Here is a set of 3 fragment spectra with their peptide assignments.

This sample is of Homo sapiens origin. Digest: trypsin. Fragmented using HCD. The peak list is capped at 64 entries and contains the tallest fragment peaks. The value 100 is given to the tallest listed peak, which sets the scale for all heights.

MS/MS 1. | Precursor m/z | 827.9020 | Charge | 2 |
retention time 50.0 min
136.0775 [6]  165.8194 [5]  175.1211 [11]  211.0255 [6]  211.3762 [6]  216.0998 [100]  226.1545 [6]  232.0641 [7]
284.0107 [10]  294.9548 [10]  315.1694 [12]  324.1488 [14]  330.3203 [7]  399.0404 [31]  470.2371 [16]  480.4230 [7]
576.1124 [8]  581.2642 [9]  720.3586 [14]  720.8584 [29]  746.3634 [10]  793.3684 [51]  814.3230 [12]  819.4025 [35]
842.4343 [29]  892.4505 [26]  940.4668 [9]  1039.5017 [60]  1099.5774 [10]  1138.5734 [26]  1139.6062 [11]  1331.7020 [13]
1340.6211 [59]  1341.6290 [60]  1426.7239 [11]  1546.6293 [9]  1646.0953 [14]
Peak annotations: 175.1211 y1 | 793.3684 y6 | 892.4505 y7 | 1039.5017 y8 | 1138.5734 y9 | 1340.6211 y11 | 720.3586 y12 2+ | 216.0998 b2 | 315.1694 b3 | 819.4025 precursor-NH3 2+ | 1341.6290 y11 isotope
Ranking:
1. TNVDSVFVNFQNDR [0.90]

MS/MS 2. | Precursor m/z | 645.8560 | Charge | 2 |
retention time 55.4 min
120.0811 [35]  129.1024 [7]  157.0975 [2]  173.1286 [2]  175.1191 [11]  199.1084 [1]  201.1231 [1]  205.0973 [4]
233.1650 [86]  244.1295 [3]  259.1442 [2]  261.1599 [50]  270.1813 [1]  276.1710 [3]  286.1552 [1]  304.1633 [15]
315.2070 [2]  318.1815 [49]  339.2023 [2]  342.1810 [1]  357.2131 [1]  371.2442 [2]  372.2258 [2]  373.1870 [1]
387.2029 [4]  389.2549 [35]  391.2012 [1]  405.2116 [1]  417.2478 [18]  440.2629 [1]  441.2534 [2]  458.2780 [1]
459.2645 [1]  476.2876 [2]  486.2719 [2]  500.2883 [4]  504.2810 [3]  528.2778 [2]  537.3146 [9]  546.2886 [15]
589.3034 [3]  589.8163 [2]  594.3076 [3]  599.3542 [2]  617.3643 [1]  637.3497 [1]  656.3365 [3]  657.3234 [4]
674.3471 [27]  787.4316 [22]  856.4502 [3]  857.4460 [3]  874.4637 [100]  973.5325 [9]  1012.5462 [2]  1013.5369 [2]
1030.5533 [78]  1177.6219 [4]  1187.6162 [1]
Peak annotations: 175.1191 y1 | 304.1633 y2 | 546.2886 y4 | 674.3471 y5 | 787.4316 y6 | 973.5325 y8 | 1030.5533 y9 | 1177.6219 y10 | 261.1599 b2 | 318.1815 b3 | 417.2478 b4 | 504.2810 b5 | 617.3643 b6 | 874.4637 b8 | 528.2778 y4-H2O | 656.3365 y5-H2O | 657.3234 y5-NH3 | 1012.5462 y9-H2O | 486.2719 b5-H2O | 599.3542 b6-H2O | 856.4502 b8-H2O | 857.4460 b8-NH3 | 233.1650 a2 | 389.2549 a4 | 476.2876 a5 | 637.3497 precursor-NH3 2+ | 129.1024 int. GV-CO | 157.0975 int. GV | 173.1286 int. SL-CO | 201.1231 int. SL | 205.0973 int. FG | 244.1295 int. GVS | 357.2131 int. GVSL | 120.0811 imm(F)
Ranking:
1. LFGVSLQELER [0.99]

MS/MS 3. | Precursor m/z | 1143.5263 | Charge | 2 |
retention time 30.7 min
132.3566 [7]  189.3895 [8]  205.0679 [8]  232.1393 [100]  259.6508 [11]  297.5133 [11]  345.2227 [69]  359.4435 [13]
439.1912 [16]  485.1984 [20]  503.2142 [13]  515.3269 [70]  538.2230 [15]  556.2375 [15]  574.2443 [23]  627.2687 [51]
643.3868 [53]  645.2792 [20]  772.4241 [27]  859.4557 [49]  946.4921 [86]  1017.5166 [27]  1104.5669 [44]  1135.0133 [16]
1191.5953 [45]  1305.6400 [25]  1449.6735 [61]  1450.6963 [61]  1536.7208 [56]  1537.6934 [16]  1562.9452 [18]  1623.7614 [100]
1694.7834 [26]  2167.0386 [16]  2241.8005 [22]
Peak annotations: 232.1393 y2 | 345.2227 y3 | 515.3269 y5 | 643.3868 y6 | 772.4241 y7 | 859.4557 y8 | 946.4921 y9 | 1017.5166 y10 | 1104.5669 y11 | 1191.5953 y12 | 1305.6400 y13 | 1449.6735 y15 | 1536.7208 y16 | 1623.7614 y17 | 1694.7834 y18 | 503.2142 b6-H2O | 574.2443 b7-H2O | 645.2792 b8-H2O | 1135.0133 precursor-NH3 2+
Ranking:
1. STSTGSAASSGSNSSASSEQGLLGR [0.99]